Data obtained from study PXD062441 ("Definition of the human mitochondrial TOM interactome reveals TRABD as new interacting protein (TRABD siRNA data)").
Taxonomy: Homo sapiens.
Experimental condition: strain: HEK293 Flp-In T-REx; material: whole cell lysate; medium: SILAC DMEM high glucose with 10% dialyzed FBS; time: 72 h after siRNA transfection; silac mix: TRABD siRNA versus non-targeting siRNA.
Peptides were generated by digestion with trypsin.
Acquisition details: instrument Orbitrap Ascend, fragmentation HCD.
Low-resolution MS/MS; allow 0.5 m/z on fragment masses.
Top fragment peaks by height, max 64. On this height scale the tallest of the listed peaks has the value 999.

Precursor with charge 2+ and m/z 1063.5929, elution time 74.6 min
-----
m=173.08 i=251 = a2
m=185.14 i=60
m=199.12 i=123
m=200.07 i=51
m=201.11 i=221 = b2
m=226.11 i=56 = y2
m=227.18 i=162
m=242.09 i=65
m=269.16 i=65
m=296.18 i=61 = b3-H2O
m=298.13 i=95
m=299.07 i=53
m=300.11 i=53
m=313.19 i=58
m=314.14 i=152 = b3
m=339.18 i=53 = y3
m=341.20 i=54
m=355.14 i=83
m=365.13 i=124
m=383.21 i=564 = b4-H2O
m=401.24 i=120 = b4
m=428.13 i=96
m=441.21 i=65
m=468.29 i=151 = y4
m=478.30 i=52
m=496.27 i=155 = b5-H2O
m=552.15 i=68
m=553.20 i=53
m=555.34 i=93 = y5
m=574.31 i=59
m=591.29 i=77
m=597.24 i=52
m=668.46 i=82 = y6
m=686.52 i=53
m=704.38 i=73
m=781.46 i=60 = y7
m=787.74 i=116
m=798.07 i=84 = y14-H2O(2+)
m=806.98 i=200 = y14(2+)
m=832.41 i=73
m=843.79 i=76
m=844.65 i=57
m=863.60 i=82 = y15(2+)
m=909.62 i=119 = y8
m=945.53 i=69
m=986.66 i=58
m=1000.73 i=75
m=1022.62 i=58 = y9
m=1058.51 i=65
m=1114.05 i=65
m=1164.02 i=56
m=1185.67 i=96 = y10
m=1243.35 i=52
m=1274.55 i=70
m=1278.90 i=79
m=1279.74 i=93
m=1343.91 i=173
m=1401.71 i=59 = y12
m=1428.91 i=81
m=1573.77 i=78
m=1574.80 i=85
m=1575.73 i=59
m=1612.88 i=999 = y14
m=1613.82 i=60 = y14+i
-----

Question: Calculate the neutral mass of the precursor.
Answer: 2125.171 Da, i.e. (m/z − 1.00728) × 2.

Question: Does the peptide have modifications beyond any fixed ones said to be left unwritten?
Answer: Yes, it is modified: a heavy SILAC label on K19.

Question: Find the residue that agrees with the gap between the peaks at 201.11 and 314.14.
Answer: Measured gap 113.03 versus residue mass 113.08: a match to leucine or isoleucine (L/I).

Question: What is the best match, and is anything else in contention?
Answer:
- SLLSIPNTDYIQLLSEIAK[+8.0142]: 99%